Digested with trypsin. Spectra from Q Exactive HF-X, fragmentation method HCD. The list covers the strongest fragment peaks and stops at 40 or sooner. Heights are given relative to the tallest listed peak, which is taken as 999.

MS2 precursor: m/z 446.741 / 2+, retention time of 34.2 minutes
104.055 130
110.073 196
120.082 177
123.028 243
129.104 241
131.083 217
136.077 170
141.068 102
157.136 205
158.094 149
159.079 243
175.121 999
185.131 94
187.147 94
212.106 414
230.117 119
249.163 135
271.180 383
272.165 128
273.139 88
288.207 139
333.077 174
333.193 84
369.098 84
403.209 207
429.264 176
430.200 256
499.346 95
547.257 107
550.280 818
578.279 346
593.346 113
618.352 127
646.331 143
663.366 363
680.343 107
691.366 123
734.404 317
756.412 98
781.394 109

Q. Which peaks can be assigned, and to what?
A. 175.12 -> y1 | 403.21 -> y3 | 550.28 -> y4 | 663.37 -> y5 | 734.40 -> y6 | 159.08 -> b2 | 230.12 -> b3 | 158.09 -> y1-NH3 | 141.07 -> b2-H2O | 212.11 -> b3-H2O | 131.08 -> a2 | 157.14 -> int(AL-CO) | 185.13 -> int(AL) | 272.17 -> int(SAL) | 120.08 -> imm. F

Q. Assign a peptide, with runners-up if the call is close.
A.
- ASALFNNR: firm

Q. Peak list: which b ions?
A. b2 and b3.

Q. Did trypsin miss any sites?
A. None were missed.